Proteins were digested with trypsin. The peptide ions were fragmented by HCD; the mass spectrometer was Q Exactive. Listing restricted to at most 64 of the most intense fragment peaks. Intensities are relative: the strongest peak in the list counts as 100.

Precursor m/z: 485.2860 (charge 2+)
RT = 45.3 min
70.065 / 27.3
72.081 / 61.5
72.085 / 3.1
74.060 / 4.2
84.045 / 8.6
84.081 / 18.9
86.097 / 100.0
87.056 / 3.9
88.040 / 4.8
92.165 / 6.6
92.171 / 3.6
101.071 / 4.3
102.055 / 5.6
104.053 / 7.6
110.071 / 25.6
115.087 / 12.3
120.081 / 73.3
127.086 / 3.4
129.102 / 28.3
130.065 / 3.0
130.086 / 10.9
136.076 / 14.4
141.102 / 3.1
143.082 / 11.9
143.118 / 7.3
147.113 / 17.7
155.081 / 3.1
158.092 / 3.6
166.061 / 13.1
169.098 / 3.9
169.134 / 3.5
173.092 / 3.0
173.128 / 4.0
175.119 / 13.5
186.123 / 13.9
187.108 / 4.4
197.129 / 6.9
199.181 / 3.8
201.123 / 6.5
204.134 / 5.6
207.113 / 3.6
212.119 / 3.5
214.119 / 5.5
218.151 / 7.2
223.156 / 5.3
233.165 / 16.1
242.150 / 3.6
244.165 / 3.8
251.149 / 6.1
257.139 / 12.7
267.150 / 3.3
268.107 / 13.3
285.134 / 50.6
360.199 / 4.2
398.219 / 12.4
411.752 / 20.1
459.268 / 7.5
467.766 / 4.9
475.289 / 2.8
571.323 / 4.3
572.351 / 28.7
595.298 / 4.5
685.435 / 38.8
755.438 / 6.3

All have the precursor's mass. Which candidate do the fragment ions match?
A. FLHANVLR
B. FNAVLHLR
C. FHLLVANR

Result: C, FHLLVANR. Count of matched b and y ions: 4 for A, 2 for B and 8 for C.

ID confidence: 99%
Matched peaks: 86.097 -> L/I immonium, 120.081 -> F immonium, 72.081 -> V immonium, 285.134 -> b2, 685.435 -> y6, 572.351 -> y5, 110.071 -> H immonium, 411.752 -> y7^2, 175.119 -> y1, 257.139 -> a2, 398.219 -> b3, 459.268 -> y4, 251.149 -> int(HL), 223.156 -> int(HL-CO), 360.199 -> y3, 87.056 -> N immonium, 158.092 -> y1-NH3